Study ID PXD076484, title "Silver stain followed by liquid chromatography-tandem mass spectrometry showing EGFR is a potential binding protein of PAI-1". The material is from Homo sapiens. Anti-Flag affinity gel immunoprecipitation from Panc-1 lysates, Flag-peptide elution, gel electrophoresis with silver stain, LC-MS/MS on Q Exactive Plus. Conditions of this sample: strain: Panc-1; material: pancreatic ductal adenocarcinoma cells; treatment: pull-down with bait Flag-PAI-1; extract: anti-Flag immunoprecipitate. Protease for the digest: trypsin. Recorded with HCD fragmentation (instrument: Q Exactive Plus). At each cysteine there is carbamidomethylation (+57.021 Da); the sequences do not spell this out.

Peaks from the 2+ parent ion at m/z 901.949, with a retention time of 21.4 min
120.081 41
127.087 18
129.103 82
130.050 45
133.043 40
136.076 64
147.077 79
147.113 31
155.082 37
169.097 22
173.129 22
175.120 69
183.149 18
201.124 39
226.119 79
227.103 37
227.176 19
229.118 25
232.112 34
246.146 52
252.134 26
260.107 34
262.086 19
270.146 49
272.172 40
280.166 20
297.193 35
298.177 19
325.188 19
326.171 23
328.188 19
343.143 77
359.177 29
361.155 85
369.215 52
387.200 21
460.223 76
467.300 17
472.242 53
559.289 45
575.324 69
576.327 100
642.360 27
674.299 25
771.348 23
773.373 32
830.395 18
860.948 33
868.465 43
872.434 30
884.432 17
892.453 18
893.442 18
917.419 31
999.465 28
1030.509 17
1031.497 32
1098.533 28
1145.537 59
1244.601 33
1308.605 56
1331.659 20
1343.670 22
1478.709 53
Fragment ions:
- 147.077: y_1 +Q
- 246.146: y_2 +V
- 472.242: y_4 +PE
- 830.395: y_7 +KDD
- 917.419: y_8 +S
- 1030.509: y_9 +I
- 1145.537: y_10 +D
- 1244.601: y_11 +V
- 1343.670: y_12 +V
- 201.124: b_2 +VT
- 361.155: b_3 +C
- 460.223: b_4 +V
- 559.289: b_5 +V
- 1331.659: b_12
- 130.050: y_1-NH3
- 229.118: y_2-NH3
- 343.143: b_3-H2O
- 868.465: b_8-H2O
- 173.129: a_2
- 893.442: precursor-NH3^2
- 326.171: int(PEV)
- 328.188: int(VDI)
- 359.177: int(CVV)
- 133.043: imm C(cam)
What it could be:
#1 VTCVVVDISKDDPEVQ (0.99)
Molecular formula: C76H127N19O29S | Explained intensity: 40% | Observed mass: 1801.883 Da | Cleavage: one end was not made by the enzyme | Residues whose order the peaks leave open: V1-T2, K10-D12, P13-E14